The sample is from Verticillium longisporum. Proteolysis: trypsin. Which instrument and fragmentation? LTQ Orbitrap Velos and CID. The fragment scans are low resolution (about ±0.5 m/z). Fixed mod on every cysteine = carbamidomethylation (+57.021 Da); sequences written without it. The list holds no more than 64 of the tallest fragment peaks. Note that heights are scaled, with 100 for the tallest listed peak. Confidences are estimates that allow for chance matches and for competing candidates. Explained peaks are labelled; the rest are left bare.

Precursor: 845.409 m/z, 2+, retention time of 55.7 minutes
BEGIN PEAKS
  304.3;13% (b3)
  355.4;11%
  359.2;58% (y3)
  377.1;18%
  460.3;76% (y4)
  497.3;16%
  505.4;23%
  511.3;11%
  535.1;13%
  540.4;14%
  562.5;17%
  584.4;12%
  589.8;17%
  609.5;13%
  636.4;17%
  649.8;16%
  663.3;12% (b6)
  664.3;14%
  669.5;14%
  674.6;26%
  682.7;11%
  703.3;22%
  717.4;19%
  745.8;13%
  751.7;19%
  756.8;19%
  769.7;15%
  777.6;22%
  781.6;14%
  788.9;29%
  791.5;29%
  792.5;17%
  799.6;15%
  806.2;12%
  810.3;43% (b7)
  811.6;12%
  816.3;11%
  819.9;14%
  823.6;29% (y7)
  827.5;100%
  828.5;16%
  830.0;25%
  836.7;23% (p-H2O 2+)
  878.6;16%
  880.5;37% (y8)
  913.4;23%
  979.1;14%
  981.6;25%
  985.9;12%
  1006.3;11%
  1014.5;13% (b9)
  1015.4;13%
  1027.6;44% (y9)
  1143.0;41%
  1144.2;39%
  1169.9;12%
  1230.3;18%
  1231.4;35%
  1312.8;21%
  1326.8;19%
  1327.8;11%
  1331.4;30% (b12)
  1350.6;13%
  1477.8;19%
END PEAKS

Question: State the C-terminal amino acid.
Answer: Arginine, R.

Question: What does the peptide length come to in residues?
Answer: Peptide length = 15 residues.

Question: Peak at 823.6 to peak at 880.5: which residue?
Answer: Peak-to-peak difference 56.9; matches glycine (G), residue mass 57.0.

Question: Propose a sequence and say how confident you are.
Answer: {"SSEVFLFGFESTPSR": "99%"}

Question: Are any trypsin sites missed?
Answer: None were missed.